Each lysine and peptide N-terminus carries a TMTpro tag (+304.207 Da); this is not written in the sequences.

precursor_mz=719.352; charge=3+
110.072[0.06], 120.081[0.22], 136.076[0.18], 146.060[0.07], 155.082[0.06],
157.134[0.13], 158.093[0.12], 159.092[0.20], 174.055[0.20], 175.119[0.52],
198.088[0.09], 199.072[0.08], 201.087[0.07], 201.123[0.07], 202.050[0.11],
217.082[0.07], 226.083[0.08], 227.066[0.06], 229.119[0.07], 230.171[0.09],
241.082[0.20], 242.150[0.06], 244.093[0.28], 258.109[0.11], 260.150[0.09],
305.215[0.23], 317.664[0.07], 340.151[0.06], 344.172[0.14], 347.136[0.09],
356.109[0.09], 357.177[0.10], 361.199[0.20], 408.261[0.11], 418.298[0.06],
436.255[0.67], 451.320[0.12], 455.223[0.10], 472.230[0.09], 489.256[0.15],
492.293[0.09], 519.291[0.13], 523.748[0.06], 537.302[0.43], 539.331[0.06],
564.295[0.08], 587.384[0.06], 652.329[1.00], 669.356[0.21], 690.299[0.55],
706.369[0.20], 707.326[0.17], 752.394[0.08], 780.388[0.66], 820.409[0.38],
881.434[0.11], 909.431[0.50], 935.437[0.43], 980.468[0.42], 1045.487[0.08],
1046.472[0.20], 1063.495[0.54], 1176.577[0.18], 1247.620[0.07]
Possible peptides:
* MTDQEAIQDLW[+31.9898]QWR [90%]
Modified residues: dioxidation on W11
Intensity explained: 76%
Bonds covered: 13 of 13
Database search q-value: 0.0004
Protein match: Nucleophosmin (NPM1, P06748)
Taxon: Homo sapiens
Neutral mass: 2155.034 Da
Peaks accounted for: 158.09 y(1)-NH3; 159.09 imm(W); 175.12 y(1); 199.07 int. TD-H2O; 201.09 int. EA; 201.12 int. DL-CO; 217.08 int. TD; 229.12 int. DL; 242.15 int. IQ; 244.09 int. DQ; 258.11 int. QE; 305.22 whole tag; 344.17 y(2)-NH3; 347.14 int. W[+31.9898]Q; 357.18 int. IQD; 361.20 y(2); 408.26 a(1); 436.26 b(1); 472.23 y(3)-NH3; 489.26 y(3); 519.29 b(2)-H2O; 537.30 b(2); 652.33 b(3); 690.30 y(4)-NH3; 707.33 y(4); 752.39 a(4); 780.39 b(4); 820.41 y(5); 881.43 a(5); 909.43 b(5); 935.44 y(6); 980.47 b(6); 1045.49 y(7)-H2O; 1046.47 y(7)-NH3; 1063.50 y(7); 1176.58 y(8); 1247.62 y(9)

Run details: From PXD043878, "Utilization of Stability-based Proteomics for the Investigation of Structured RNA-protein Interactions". Organism of origin: Homo sapiens. The sample: strain: LNCaP; material: nuclear lysate. Digest: trypsin. Spectra were acquired by HCD fragmentation; the instrument was Orbitrap Exploris 480.